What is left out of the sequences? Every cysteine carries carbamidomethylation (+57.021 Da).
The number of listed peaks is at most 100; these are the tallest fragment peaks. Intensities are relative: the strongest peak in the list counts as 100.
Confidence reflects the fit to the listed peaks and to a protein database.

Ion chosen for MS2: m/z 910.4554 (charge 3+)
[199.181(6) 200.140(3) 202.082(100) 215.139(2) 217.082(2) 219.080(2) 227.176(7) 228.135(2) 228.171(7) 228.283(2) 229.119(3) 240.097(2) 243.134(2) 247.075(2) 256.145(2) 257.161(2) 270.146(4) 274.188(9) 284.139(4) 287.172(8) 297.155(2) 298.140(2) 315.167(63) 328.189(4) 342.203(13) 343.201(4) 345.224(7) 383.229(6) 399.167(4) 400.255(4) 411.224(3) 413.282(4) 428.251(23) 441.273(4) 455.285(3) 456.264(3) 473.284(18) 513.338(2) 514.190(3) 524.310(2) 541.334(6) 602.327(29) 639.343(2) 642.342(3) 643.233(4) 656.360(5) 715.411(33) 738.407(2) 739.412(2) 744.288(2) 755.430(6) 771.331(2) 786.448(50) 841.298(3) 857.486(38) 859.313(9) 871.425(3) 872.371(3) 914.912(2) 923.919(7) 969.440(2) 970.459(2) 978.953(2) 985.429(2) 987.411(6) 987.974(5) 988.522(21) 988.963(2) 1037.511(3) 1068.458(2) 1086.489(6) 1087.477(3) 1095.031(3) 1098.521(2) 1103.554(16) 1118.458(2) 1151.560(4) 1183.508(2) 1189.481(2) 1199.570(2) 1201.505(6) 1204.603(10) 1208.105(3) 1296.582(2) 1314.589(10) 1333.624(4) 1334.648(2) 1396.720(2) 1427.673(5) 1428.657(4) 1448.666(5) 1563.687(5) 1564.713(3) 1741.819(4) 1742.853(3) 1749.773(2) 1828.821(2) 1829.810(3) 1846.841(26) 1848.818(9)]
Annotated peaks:
ion	m/z
int. II-CO	199.18
int. NI-CO	200.14
b(2)	202.08
int. LE-CO	215.14
int. TD	217.08
int. DM-CO	219.08
int. II	227.18
int. NI	228.14
int. VK	228.17
int. LD	229.12
int. LE	243.13
int. DM	247.08
int. PW-CO	256.15
y(2)-NH3	257.16
y(2)	274.19
int. PW	284.14
a(3)	287.17
b(3)-H2O	297.16
b(3)-NH3	298.14
b(3)	315.17
int. LDV	328.19
int. ILD	342.20
y(3)	345.22
int. PWD	399.17
a(4)	400.26
b(4)-NH3	411.22
b(4)	428.25
int. ILDV	441.27
int. IILD	455.29
y(4)-NH3	456.26
y(4)	473.28
a(5)	513.34
b(5)-NH3	524.31
b(5)	541.33
y(5)	602.33
b(6)-NH3	639.34
int. PWDDE	643.23
b(6)	656.36
y(6)	715.41
b(7)-NH3	738.41
int. PWDDET	744.29
b(7)	755.43
y(7)	786.45
y(8)	857.49
b(15)++	871.43
y(16)-H2O++	914.91
y(16)++	923.92
y(17)-H2O++	978.95
y(17)++	987.97
y(9)	988.52
y(18)++	1037.51
y(19)-NH3++	1086.49
y(19)++	1095.03
y(10)	1103.55
y(20)++	1151.56
y(21)-NH3++	1199.57
y(11)	1204.60
y(21)++	1208.11
y(12)	1333.62
b(12)	1396.72
y(13)	1448.67
y(14)	1563.69
b(15)	1741.82
y(15)	1749.77
y(16)-H2O	1828.82
y(16)-NH3	1829.81
y(16)	1846.84
Shortlist:
1. SNIILDVKPWDDETDMAALEQAVR (99%)
Modifications: none; Theoretical neutral mass: 2728.3378 Da; Precursor error: +2.4 ppm; Intensity explained: 84%; Bond coverage: 21 of 23; Observed mass: 2728.344 Da; Order not shown by the fragments: S1-N2, V23-R24

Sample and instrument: Species sampled: Bombyx mori. The sample: material: whole animal; time: egg, freshly laid (white); stage: egg. Proteins were subjected to digestion with trypsin. The measurements used Orbitrap Exploris 480 as the mass spectrometer and HCD for fragmentation.